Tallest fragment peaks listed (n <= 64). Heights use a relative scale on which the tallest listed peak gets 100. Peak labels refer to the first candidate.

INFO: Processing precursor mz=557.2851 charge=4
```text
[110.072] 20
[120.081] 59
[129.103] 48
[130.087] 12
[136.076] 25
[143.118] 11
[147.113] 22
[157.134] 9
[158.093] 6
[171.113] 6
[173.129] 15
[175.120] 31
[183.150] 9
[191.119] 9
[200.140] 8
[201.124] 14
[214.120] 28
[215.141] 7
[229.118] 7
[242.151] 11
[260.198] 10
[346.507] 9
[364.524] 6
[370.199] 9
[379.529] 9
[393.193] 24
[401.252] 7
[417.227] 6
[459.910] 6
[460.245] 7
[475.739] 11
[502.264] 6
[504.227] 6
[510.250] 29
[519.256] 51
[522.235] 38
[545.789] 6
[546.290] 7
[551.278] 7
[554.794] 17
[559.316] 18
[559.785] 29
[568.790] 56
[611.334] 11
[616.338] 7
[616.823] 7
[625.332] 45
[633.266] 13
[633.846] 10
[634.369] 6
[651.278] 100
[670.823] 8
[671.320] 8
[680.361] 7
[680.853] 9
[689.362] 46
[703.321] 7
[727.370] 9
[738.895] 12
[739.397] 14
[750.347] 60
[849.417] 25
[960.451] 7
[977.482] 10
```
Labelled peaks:
175.120,y1
393.193,y3
522.235,y4
651.278,y5
750.347,y6
849.417,y7
977.482,y8
545.789,y9++
510.250,y13+++
401.252,b4
475.739,b9++
519.256,b10++
346.507,b10+++
568.790,b11++
379.529,b11+++
625.332,b12++
417.227,b12+++
689.362,b13++
459.910,b13+++
738.895,b14++
158.093,y1-NH3
504.227,y4-H2O
633.266,y5-H2O
960.451,y8-NH3
559.785,b11-H2O++
616.823,b12-NH3++
680.853,b13-NH3++
201.124,internal VE-CO
229.118,internal VE
242.151,internal IQ
110.072,imm H
460.245,b13+++ iso1
546.290,y9++ iso1
739.397,b14++ iso1
Leading candidate: KGSKPEADHSVIQVVEESMR
Estimated confidence: 99%
Molecular formula: C93H156N28O33S
Calculated monoisotopic mass: 2225.1110 Da
Precursor error: +0.1 ppm

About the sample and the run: enzyme=trypsin. The method of fragmentation was HCD.